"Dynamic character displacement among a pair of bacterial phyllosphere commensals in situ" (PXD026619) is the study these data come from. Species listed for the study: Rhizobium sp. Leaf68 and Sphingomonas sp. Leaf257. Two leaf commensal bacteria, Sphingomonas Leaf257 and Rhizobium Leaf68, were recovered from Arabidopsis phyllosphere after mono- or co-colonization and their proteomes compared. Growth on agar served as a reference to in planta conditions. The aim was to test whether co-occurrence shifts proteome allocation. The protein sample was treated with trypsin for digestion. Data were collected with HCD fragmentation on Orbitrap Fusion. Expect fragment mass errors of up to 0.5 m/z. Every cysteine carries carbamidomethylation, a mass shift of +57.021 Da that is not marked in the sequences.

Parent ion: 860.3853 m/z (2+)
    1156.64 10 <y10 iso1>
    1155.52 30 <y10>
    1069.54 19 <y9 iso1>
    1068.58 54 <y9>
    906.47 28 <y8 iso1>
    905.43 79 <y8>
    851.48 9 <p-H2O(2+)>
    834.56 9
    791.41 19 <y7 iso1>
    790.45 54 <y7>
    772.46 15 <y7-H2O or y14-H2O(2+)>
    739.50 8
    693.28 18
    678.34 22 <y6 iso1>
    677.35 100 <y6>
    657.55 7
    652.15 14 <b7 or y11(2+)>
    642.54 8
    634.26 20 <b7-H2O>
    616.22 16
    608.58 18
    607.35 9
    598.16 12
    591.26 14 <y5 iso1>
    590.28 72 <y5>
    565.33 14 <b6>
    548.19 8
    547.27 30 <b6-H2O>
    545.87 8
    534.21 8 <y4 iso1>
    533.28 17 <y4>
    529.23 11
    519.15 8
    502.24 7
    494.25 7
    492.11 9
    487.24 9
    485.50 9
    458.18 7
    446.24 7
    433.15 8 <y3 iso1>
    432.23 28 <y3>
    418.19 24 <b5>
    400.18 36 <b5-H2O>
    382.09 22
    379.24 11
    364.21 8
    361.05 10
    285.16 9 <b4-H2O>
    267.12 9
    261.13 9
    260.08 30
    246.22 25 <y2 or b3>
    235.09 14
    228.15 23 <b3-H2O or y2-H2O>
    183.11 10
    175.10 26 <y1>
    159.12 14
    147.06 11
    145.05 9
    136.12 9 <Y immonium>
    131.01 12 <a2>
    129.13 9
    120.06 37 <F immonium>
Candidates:
* GTSGDFSYDLSGTWAR, 0.99
Chemical formula: C75H106N20O27; Error: +1.4 ppm; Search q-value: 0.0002; Precursor neutral mass: 1718.756 Da; Order not fixed by the main ion series: G1-D5, W14-A15